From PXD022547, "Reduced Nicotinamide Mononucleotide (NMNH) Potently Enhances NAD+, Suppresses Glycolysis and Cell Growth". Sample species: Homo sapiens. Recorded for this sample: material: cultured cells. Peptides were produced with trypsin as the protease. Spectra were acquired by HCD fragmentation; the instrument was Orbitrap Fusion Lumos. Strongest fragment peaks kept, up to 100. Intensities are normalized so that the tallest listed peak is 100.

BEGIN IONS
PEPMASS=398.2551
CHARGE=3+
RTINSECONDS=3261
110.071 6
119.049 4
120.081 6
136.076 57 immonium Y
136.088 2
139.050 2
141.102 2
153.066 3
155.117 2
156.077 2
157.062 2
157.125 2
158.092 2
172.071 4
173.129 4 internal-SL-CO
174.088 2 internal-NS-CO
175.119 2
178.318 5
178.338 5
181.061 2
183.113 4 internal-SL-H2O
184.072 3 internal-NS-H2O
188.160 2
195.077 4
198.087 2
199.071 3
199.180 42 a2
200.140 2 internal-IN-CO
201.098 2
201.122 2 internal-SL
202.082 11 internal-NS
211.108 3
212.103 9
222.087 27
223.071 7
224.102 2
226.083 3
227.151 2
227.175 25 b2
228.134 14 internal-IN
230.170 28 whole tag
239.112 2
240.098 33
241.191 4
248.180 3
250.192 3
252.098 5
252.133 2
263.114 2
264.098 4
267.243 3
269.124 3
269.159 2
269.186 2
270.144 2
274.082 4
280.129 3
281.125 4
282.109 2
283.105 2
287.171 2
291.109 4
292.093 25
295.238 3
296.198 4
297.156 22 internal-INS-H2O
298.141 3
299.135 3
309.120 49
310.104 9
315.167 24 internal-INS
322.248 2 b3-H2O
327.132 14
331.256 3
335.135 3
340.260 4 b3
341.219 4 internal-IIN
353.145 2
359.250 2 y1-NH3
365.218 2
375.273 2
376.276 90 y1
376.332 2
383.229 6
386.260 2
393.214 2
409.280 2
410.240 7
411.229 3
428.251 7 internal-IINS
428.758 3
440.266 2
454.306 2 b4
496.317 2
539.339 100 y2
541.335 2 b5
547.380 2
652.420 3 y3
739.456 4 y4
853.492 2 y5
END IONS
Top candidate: LIINSLYK[TMT6plex]
P(correct): 99%
PTMs: a TMT 6/10/11-plex tag on K8 | Precursor error: +0.4 ppm | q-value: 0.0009 | Protein: Endoplasmin (HSP90B1, P14625) | Residues the ladder does not order: none